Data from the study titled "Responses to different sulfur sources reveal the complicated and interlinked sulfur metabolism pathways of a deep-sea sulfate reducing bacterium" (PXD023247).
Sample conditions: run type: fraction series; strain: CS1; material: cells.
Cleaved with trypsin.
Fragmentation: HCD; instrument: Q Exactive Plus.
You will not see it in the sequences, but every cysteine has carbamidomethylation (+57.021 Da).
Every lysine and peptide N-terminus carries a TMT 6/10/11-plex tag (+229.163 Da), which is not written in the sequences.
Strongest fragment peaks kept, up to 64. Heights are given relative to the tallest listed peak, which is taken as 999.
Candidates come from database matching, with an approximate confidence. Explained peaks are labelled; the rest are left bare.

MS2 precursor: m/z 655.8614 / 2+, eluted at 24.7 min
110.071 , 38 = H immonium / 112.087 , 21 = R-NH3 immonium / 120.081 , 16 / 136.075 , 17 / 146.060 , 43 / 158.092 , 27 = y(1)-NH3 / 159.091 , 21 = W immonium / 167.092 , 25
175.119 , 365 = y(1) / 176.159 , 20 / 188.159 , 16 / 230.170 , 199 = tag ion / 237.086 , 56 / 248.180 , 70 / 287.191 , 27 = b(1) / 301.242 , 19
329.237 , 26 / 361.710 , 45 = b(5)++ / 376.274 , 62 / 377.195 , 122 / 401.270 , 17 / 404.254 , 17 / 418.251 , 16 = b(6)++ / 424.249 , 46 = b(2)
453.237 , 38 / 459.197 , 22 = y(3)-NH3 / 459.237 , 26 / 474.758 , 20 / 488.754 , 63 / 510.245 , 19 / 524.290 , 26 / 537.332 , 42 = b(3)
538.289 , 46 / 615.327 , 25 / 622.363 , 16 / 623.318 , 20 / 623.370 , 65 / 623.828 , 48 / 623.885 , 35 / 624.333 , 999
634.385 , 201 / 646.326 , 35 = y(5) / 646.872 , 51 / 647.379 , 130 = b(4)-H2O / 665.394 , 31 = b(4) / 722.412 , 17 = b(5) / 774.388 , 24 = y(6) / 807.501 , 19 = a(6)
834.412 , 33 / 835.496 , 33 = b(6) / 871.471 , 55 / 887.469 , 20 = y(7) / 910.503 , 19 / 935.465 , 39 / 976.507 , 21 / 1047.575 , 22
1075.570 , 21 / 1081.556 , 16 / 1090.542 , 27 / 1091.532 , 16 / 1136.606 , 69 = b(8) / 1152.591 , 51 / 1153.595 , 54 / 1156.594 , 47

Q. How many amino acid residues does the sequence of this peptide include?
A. 9 residues long.

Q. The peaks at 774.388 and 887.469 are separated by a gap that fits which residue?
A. The match is leucine or isoleucine (L/I): gap 113.081, residue mass 113.084.

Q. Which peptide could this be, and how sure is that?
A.
1. GHIQGIWDR (prob. 99%)

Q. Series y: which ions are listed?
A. y1, y5, y6 and y7.